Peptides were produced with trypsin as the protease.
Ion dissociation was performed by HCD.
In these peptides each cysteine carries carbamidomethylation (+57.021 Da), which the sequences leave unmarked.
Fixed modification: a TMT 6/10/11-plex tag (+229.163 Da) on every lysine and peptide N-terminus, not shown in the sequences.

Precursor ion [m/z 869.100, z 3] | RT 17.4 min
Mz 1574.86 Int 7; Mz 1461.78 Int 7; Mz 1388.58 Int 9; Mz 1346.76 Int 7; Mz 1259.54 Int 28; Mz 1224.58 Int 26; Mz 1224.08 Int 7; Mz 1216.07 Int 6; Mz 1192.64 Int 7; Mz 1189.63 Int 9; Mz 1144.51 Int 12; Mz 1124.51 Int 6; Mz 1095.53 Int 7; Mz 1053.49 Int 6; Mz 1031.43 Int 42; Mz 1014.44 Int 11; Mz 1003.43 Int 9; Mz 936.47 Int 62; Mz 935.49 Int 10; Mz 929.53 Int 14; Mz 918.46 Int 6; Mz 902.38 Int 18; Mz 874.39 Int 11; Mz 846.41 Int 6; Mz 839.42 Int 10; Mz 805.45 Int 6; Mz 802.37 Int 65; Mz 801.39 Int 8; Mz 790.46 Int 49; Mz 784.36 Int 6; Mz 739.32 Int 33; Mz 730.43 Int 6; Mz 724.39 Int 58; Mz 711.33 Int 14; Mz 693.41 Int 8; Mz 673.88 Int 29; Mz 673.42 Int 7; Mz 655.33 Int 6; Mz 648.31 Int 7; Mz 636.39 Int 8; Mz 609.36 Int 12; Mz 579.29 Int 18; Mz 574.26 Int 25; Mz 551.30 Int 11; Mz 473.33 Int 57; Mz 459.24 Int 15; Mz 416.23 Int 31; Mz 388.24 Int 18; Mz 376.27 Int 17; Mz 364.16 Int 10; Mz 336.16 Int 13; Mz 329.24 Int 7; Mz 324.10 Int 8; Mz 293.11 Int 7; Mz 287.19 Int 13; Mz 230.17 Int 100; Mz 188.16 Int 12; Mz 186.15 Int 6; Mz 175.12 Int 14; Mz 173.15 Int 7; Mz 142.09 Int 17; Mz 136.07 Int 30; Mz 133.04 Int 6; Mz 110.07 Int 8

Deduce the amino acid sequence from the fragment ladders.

From precursor m/z 869.100 and charge 3+, the neutral mass comes to 2604.278 Da.

y-ion ladder, read starting at the C-terminus, from H2O plus a proton (19.018):
y1 376.27: +357.25 = K(+229.16)
y2 473.33: +97.06 = P
y3 636.39: +163.06 = Y
y4 693.41: +57.02 = G
y5 790.46: +97.05 = P
y? 1346.76: +556.30 = a gap that this step does not resolve
y? 1461.78: +115.02 = D
y? 1574.86: +113.08 = L/I
MH+ minus the last y ion: 1030.43 = a gap that this step does not resolve

b ladder, read from the N-terminal end, beginning with a proton (1.007):
b1 287.19: +286.18 = G with the terminal +229.16
b2 416.23: +129.04 = E
b3 579.29: +163.06 = Y
b4 739.32: +160.03 = C(+57.02)
b5 902.38: +163.06 = Y
b6 1031.43: +129.05 = E
b7 1144.51: +113.08 = L/I
b8 1259.54: +115.03 = D
b9 1388.58: +129.04 = E

Between the cleavages of b 1388.58 and y 790.46, by the precursor mass: 427.25 = a gap that this step does not resolve

These steps get as far as GEYCYELDE[gap 427.25]PGYPK, leaving the gaps open. I and L are not distinguished.

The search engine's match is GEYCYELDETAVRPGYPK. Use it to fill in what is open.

- TAVR: calculated 427.254, observed 427.25
Its calculated mass is 2604.294 Da, and the precursor gives 2604.278.

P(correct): 99%
Interpreted peaks: 133.04 = imm(C(cam)), 136.07 = imm(Y), 230.17 = cleaved tag, 287.19 = b1, 293.11 = int EY, 324.10 = int YC, 376.27 = y1, 388.24 = a2, 416.23 = b2, 473.33 = y2, 551.30 = a3, 579.29 = b3, 609.36 = y9 2+, 636.39 = y3, 673.88 = y10 2+, 693.41 = y4, 711.33 = a4, 739.32 = b4, 790.46 = y5, 874.39 = a5, 902.38 = b5, 929.53 = y6-NH3, 1003.43 = a6, 1031.43 = b6, 1095.53 = y16 2+, 1144.51 = b7, 1259.54 = b8, 1346.76 = y10, 1388.58 = b9, 1461.78 = y11, 1574.86 = y12
Likely also present: GGDDLDPNYVLSSR (2+), giving 175.12 = y1, 459.24 = b3, 574.26 = b4, 724.39 = y6, 802.37 = b6, 935.49 = y8